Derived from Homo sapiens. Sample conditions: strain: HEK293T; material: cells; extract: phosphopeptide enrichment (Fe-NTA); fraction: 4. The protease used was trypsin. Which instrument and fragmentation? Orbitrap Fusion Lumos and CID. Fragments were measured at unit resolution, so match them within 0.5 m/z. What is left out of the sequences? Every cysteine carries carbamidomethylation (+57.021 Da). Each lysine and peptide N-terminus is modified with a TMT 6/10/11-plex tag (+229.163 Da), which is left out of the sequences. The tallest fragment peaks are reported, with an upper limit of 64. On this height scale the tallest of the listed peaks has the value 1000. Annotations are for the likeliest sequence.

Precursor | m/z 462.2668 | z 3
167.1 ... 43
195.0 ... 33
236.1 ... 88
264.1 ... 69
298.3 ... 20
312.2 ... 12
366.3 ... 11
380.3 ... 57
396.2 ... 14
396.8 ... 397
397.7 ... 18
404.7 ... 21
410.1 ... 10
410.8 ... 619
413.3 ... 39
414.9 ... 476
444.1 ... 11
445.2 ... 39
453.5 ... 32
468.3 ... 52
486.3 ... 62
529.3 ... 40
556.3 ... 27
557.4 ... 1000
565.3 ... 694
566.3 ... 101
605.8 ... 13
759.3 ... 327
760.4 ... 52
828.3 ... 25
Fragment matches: b8 2+ at 410.8 | y8 2+ at 414.9 | b4 at 486.3 | a5 at 529.3 | b11 2+ at 556.3 | b5 at 557.4 | y5 at 565.3 | y5 isotope at 566.3 | y8 at 828.3
Candidate sequences: {"AAGGAPS[Dehydrated]PPPPVR": "uncertain"}